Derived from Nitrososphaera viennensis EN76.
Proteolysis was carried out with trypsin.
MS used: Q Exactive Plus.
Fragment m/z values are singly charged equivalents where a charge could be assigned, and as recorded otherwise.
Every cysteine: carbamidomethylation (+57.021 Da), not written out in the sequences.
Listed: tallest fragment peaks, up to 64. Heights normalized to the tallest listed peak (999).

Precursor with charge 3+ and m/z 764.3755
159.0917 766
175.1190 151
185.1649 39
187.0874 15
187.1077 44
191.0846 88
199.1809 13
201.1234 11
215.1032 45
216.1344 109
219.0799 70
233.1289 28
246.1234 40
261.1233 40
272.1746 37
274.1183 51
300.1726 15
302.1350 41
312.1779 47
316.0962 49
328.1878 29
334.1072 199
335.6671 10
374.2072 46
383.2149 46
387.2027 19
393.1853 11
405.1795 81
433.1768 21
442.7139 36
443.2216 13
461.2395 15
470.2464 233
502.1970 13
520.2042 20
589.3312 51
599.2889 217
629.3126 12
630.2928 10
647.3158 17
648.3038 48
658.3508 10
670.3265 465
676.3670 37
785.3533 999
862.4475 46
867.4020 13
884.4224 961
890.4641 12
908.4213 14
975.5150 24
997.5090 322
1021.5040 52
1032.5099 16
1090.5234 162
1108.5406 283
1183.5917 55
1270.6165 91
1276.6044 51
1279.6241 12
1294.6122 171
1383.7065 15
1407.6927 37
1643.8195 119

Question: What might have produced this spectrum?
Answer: MSDVSKPYLSWLVDAESAHR (confidence 0.99)

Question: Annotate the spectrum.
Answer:
immonium W	159.09
y1	175.12
internal VS	187.11
a2	191.08
internal LS	201.12
internal DV	215.10
internal SK	216.13
b2	219.08
internal PY-28	233.13
internal SW-28	246.12
internal PY	261.12
internal WL-28	272.17
internal SW	274.12
internal WL	300.17
internal SDV	302.14
y2	312.18
b3-18	316.10
internal LVD	328.19
b3	334.11
y6^2	335.67
internal PYL	374.21
y3	383.21
internal LSW	387.20
y7^2	393.19
a4	405.18
b4	433.18
y8^2	442.71
internal PYLS	461.24
y4	470.25
b5-18	502.20
b5	520.20
y5	599.29
b6-18	630.29
internal PYLSW	647.32
b6	648.30
y6	670.33
y7	785.35
y8-17	867.40
y8	884.42
b8	908.42
y9	997.51
b9	1021.50
b10-18	1090.52
b10	1108.54
y10	1183.59
y11	1270.62
b11-18	1276.60
b11	1294.61
y12	1383.71
b12	1407.69
y14	1643.82

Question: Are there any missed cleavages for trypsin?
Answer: It has none.

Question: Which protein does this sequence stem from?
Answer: Putative cutA1 divalent ion tolerance protein (NVIE_007580, A0A060HP60), residues 90 to 109.

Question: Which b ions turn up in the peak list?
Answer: b2, b3, b4, b5, b6, b8, b9, b10, b11 and b12.

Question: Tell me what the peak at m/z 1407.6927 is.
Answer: m/z 1407.6927 is labelled b12, which refers to the first 12 residues (MSDVSKPYLSWL), charge 1+.